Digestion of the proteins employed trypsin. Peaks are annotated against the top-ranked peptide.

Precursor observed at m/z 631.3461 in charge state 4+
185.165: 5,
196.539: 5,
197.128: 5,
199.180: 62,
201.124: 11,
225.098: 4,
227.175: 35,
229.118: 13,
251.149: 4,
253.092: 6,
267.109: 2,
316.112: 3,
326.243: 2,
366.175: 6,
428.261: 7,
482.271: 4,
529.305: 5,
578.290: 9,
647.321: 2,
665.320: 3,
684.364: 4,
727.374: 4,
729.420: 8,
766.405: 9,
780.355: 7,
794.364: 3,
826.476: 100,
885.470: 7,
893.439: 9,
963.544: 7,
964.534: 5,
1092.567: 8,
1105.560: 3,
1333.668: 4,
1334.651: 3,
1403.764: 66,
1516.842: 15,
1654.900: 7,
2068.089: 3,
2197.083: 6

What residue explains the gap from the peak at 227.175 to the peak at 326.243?
The peaks are 99.068 apart, matching valine (V) with residue mass 99.068.

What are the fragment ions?
428.261 -> y4, 529.305 -> y5 +T, 729.420 -> y7 +VT, 826.476 -> y8 +P, 963.544 -> y9 +H, 482.271 -> y9^2, 1092.567 -> y10 +E, 1403.764 -> y13 +PTI, 1516.842 -> y14 +L, 2068.089 -> y19, 2197.083 -> y20 +E, 227.175 -> b2 +LL, 326.243 -> b3 +V, 199.180 -> a2, 197.128 -> int. PV, 201.124 -> int. VT, 225.098 -> int. N[Deamidated]H-CO, 229.118 -> int. VE, 251.149 -> int. HL, 253.092 -> int. N[Deamidated]H, 267.109 -> int. EH, 316.112 -> int. EEG, 366.175 -> int. LN[Deamidated]H, 578.290 -> int. PTIEH

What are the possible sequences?
LLVEEGLN[Deamidated]HLPTIEHPVTTPVGR - high, 85% / something else - very low, 15%

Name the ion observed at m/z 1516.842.
The ion observed at m/z 1516.842 is y14. It represents the last 14 residues (LPTIEHPVTTPVGR), charge 1+.

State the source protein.
uracil phosphoribosyltransferase (SMACR_07016, A0A8S8ZFL1), residues 73 to 95.

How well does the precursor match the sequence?
Calc. m/z 631.3458, error +0.5 ppm.